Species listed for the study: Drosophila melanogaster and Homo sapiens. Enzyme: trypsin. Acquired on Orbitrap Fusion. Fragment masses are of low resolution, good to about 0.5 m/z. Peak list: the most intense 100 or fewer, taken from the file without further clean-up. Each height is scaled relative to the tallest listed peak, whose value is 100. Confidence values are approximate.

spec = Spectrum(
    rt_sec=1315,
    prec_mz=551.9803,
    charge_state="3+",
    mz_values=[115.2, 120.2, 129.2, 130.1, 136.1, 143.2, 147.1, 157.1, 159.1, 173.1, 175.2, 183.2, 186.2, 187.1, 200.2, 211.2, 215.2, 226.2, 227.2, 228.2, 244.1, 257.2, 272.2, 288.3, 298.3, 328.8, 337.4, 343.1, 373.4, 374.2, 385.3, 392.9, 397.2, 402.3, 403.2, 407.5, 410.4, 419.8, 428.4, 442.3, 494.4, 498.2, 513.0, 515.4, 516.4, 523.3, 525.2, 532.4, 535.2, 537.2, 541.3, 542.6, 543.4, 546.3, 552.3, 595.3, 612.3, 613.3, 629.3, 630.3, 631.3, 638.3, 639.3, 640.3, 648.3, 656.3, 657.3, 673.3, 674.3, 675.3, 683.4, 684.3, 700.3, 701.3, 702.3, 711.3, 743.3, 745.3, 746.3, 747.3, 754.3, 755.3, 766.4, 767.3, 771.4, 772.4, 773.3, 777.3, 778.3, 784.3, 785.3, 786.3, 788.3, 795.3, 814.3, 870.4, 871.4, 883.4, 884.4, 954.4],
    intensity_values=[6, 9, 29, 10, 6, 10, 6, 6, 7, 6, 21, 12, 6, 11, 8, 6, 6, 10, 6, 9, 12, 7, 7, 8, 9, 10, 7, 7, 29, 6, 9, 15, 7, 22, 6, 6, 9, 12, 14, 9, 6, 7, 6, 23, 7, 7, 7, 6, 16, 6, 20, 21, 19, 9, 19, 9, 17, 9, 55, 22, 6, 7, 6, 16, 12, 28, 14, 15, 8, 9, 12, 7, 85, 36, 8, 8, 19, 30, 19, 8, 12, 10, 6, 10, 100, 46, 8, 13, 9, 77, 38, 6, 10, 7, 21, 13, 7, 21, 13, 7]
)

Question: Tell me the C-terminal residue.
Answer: Arginine, written R.

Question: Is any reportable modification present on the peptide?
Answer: No.

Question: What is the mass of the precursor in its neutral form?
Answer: (m/z − 1.00728) × 3 = 1652.919 Da.

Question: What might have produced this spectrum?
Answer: KPTTIDQVAANLNIR (prob. 0.99)

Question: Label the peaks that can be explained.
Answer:
y1-H2O	157.1
y1	175.2
y2	288.3
b6^2	328.8
b7^2	392.9
y3	402.3
y3 13C	403.2
b8^2	442.3
y4-NH3	498.2
y4	515.4
y4 13C	516.4
b5-H2O	523.3
b5	541.3
y5-NH3	612.3
y5-NH3 13C	613.3
y5	629.3
y5 13C	630.3
b6-H2O	638.3
b6	656.3
b6 13C	657.3
y6-NH3	683.4
y6	700.3
y6 13C	701.3
y7-NH3 or y14-H2O^2	754.3
b7-H2O	766.4
y7	771.4
y7 13C	772.4
b7	784.3
b7 13C	785.3
y8	870.4
y8 13C	871.4
b8	883.4
b8 13C	884.4
b9	954.4

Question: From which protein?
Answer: Protein suppressor 2 of zeste (Su(z)2, P25172, Drosophila melanogaster), residues 1269 to 1283 (other genes whose proteins hold it: 6).

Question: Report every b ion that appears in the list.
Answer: b5, b6, b7, b8 and b9.

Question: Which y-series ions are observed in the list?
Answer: y1, y2, y3, y4, y5, y6, y7 and y8.